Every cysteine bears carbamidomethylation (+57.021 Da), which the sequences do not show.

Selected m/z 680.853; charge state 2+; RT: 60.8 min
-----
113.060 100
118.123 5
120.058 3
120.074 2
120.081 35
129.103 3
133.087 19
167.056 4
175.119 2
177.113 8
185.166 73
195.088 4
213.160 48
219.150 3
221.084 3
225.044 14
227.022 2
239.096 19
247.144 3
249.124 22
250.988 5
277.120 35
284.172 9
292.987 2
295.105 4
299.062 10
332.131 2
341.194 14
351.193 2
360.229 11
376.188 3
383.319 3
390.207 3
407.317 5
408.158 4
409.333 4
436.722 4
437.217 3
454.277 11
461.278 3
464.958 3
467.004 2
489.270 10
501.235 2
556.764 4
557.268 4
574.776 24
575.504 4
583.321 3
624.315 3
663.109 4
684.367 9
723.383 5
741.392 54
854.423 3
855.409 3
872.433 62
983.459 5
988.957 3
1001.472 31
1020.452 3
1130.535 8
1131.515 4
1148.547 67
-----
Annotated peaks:
284.172 y2 +HK
341.194 y3 +G
454.277 y4 +L
583.321 y5 +E
684.367 y6 +T
741.392 y7 +G
872.433 y8 +M
436.722 y8²⁺
1001.472 y9 +E
501.235 y9²⁺
1148.547 y10 +F
574.776 y10²⁺
624.315 y11²⁺ +V
213.160 b2 +LV
360.229 b3 +F
489.270 b4 +E
129.103 y1-H2O
723.383 y7-H2O
854.423 y8-H2O
855.409 y8-NH3
983.459 y9-H2O
1130.535 y10-H2O
1131.515 y10-NH3
185.166 a2
461.278 a4
195.088 GH internal
219.150 VF-CO internal
247.144 VF internal
249.124 FE-CO internal
277.120 FE internal
376.188 VFE internal
408.158 FEM internal
437.217 ELGH internal
120.081 Imm-F
Peptide candidates:
1. LVFEMGTELGHK (confidence 0.99)
Modified residues: none | Calculated monoisotopic mass: 1359.6857 Da | Matched intensity: 70% | Source protein: Antizyme inhibitor 2 (AZIN2, Q96A70) | Residues: 218-229 | Species: Homo sapiens | Neutral mass: 1359.691 Da

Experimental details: The sample was taken from Homo sapiens. Digested with trypsin. Fragmented by HCD.